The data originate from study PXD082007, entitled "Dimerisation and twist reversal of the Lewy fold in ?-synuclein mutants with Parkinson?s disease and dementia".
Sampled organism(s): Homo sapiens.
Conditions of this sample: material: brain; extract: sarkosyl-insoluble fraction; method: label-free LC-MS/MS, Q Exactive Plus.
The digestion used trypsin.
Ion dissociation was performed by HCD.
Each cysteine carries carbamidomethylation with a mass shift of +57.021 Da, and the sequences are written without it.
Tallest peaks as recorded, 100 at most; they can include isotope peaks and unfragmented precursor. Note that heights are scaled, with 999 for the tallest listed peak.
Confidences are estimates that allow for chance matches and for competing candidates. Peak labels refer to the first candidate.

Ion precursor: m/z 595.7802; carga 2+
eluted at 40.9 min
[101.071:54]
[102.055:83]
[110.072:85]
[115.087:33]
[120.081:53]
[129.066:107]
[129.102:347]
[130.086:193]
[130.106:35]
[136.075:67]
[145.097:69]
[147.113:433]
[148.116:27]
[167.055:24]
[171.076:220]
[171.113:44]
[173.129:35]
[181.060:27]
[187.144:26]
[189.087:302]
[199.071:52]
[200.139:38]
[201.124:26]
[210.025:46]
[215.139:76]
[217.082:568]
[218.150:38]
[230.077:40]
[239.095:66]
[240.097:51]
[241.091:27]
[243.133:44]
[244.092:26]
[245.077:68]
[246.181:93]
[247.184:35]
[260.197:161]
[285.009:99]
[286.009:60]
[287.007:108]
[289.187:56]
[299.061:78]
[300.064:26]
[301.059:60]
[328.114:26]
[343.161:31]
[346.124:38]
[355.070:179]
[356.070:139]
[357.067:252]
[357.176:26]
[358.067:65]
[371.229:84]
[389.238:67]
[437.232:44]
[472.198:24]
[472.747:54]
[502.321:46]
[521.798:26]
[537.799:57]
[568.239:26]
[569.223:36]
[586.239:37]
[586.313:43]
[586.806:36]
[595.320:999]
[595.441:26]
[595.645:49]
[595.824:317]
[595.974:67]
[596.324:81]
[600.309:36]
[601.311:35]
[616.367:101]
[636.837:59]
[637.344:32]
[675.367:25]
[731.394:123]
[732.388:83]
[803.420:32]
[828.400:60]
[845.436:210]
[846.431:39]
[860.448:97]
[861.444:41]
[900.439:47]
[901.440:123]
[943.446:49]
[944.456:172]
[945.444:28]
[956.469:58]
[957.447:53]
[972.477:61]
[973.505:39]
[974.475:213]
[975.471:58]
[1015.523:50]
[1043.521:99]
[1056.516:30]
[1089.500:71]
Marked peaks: 147.11 y1, 260.20 y2, 389.24 y3, 502.32 y4, 616.37 y5, 731.39 y6, 845.44 y7, 974.48 y8, 1089.50 y9, 217.08 b2, 346.12 b3, 129.10 y1-H2O, 130.09 y1-NH3, 371.23 y3-H2O, 828.40 y7-NH3, 956.47 y8-H2O, 957.45 y8-NH3, 199.07 b2-H2O, 328.11 b3-H2O, 189.09 a2, 343.16 int. DNL, 357.18 int. NLE, 102.06 Imm-E, 130.11 y1-H2O isotope, 148.12 y1 isotope, 975.47 y8 isotope
Leading candidate: TDENDNLEIK, confident
Elemental formula: C48H79N13O22 | Mass error: -0.3 ppm | Intensity explained: 38% | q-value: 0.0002 | Species: Homo sapiens | Specificity: one end was not made by the enzyme